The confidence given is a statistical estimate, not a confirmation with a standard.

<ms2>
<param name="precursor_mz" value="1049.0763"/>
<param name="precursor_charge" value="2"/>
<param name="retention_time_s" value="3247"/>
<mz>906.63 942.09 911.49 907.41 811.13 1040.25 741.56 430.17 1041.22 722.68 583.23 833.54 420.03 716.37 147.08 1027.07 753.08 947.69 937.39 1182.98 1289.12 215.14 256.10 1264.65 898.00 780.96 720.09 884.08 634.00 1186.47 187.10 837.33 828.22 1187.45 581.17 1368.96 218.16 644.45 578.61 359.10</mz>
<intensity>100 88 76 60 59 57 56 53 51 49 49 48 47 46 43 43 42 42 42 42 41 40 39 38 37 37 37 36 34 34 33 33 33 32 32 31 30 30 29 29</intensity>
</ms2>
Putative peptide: TLAPSIATRPQWTQTNLAK
Assignment confidence: 90%
Not ruled out: none
Modifications: none; Molecular formula: C93H153N27O28; Theoretical neutral mass: 2096.1378 Da; Share of listed intensity explained: 38%; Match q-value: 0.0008; Order not fixed by the main ion series: T1-L2, P4-I6, T8-R9, P10-N16
Fragment ions: y1 = 147.08; a2 = 187.10; b2 = 215.14; y2 = 218.16; b6 = 583.23; y12++ = 722.68; b16++ = 884.08; y16++ = 906.63; b9 = 911.49; y17++ = 942.09; prec-H2O++ = 1040.25; y10 = 1186.47; y10 13C = 1187.45

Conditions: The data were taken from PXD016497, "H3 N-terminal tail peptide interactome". Taxonomy: Xenopus laevis. Proteins were proteolysed with trypsin. The peptide ions were fragmented by HCD; the mass spectrometer was Orbitrap Fusion. Fragment masses are of low resolution, good to about 0.5 m/z.